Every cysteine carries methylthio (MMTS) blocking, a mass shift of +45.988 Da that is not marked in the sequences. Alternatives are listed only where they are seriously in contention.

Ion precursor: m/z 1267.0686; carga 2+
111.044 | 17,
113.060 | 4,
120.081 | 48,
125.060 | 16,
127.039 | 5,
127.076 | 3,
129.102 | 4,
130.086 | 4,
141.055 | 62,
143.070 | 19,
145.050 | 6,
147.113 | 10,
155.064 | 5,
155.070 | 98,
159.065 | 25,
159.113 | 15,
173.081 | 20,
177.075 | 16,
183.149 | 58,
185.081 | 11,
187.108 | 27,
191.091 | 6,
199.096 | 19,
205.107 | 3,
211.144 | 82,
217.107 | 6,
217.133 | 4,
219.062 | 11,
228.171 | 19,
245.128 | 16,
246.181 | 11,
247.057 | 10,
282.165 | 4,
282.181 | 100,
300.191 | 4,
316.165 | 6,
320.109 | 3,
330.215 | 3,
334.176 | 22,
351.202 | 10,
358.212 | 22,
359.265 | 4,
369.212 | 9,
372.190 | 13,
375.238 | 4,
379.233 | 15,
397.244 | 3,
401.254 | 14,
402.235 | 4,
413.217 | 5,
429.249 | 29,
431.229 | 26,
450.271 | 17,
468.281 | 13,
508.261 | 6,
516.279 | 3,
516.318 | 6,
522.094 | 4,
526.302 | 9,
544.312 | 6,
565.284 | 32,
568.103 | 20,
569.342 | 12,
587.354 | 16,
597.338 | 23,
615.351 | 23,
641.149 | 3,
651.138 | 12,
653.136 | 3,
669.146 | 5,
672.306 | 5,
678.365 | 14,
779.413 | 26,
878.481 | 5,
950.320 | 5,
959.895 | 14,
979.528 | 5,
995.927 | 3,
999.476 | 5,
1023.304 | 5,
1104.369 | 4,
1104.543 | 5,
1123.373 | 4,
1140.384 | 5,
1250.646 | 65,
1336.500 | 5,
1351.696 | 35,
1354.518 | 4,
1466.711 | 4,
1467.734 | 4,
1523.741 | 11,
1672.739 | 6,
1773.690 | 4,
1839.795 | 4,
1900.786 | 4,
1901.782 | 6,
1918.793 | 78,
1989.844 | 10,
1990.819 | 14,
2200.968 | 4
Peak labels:
m/z 147.113: y1 +K
m/z 246.181: y2 +V
m/z 359.265: y3 +L
m/z 508.261: y4 +C
m/z 565.284: y5 +G
m/z 678.365: y6 +L
m/z 779.413: y7 +T
m/z 878.481: y8 +V
m/z 979.528: y9 +T
m/z 1250.646: y12 +PSS
m/z 1351.696: y13 +T
m/z 1466.711: y14 +D
m/z 1523.741: y15 +G
m/z 1672.739: y16 +C
m/z 1918.793: y18 +PC
m/z 959.895: y18(2+)
m/z 1989.844: y19 +A
m/z 187.108: b2 +SV
m/z 334.176: b3 +F
m/z 431.229: b4 +P
m/z 544.312: b5 +L
m/z 615.351: b6 +A
m/z 129.102: y1-18
m/z 130.086: y1-17
m/z 228.171: y2-18
m/z 1900.786: y18-18
m/z 1901.782: y18-17
m/z 316.165: b3-18
m/z 413.217: b4-18
m/z 526.302: b5-18
m/z 597.338: b6-18
m/z 159.113: a2
m/z 516.318: a5
m/z 587.354: a6
m/z 282.181: int(PLA)
m/z 320.109: int(LGC)
m/z 358.212: int(FPL)
m/z 379.233: int(PLAP)
m/z 429.249: int(FPLA)
m/z 568.103: int(PCCGD)
m/z 669.146: int(PCCGDT)
m/z 120.081: immonium F
Best candidate: SVFPLAPCCGDTPSSTVTLGCLVK (99%)
Modifications: only the fixed ones; Calculated mass: 2532.1265 Da; Error: -1.5 ppm; Intensity explained: 52%; Cleavages seen: 19 of 23; Neutral mass: 2532.123 Da; Termini: one end was not made by the enzyme; Order taken from the database: S1-V2, P7-C8, P13-S15

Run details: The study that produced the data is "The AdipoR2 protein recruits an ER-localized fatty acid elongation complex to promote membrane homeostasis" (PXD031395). Organisms in this study: Caenorhabditis elegans and Homo sapiens. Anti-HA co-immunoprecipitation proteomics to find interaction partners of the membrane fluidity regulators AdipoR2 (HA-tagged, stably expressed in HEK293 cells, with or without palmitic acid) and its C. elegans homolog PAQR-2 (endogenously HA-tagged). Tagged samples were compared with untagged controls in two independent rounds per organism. Recorded for this sample: strain: HEK293; material: cells; extract: anti-HA immunoprecipitate; method: Q Exactive HF, HCD. Digest: trypsin. The data were collected using HCD fragmentation.